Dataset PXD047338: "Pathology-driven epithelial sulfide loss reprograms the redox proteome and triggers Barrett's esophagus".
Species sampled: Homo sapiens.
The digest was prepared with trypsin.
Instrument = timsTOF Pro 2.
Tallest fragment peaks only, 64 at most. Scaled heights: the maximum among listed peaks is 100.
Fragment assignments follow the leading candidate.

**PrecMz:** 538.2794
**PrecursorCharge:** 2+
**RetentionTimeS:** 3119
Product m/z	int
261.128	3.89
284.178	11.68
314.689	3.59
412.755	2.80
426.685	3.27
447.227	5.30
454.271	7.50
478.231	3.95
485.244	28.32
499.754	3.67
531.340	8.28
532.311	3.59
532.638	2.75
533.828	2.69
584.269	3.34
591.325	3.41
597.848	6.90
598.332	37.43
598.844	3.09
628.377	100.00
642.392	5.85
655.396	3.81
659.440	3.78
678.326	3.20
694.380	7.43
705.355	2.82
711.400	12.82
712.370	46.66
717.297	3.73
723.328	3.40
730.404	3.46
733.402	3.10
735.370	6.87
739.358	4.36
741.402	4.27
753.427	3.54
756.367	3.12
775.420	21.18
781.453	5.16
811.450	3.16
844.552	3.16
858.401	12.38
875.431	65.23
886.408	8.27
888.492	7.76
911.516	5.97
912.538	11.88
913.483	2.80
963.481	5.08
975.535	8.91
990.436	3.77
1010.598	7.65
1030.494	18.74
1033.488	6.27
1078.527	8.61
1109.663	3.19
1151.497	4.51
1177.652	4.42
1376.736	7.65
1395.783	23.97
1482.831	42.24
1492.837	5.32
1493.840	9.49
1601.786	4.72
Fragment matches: 485.244 is y(5) | 598.332 is y(6) | 712.370 is y(7) | 875.431 is y(8) | 478.231 is b(4) | 591.325 is b(5) | 705.355 is b(7) | 858.401 is y(8)-NH3
Call: SLYNLGGHKS
Match confidence: high, 99%
Formula: C47H74N14O15 | Precursor mass error: -1.4 ppm | Matched intensity: 29% | Bonds covered: 5 of 9 | Protein match: Keratin, type II cytoskeletal 79 (KRT79, Q5XKE5) | Measured neutral mass: 1074.544 Da | Specificity: one end was not made by the enzyme | Stretches of unproven order: S1-L2, H8-S10